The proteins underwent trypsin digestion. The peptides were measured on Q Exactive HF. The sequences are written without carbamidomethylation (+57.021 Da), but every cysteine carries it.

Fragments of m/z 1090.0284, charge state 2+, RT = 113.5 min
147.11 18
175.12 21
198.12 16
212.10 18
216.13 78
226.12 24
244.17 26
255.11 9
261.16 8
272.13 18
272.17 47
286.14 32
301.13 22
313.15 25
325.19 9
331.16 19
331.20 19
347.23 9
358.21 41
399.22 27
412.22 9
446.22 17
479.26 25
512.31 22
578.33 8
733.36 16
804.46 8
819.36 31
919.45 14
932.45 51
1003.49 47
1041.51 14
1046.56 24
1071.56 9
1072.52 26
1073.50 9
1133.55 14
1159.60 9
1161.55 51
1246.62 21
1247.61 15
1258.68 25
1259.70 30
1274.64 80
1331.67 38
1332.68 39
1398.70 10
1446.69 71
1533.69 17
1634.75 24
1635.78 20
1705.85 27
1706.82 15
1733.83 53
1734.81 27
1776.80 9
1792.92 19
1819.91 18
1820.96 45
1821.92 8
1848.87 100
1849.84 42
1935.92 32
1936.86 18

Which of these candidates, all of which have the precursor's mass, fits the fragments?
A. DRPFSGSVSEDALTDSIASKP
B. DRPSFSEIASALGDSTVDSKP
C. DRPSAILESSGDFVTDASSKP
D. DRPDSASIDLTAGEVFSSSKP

B
Matched fragment ions of the b and y series: 6 for A, 18 for B, 5 for C and 5 for D.

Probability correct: 0.99
Peaks accounted for: int. SK-H2O (198.12) | int. SK (216.13) | y2 (244.17) | b2-NH3 (255.11) | b2 (272.13) | int. LGD (286.14) | int. DSK-H2O (313.15) | int. DSK (331.16) | y3 (331.20) | y4 (446.22) | y7 (733.36) | b7 (819.36) | b8 (932.45) | b9 (1003.49) | b10-H2O (1072.52) | b10-NH3 (1073.50) | b11 (1161.55) | y13 (1247.61) | b12 (1274.64) | b13 (1331.67) | b13 iso1 (1332.68) | b14 (1446.69) | b15 (1533.69) | b16 (1634.75) | y17-H2O (1705.85) | y17-NH3 (1706.82) | b17 (1733.83) | b18 (1848.87) | b19 (1935.92)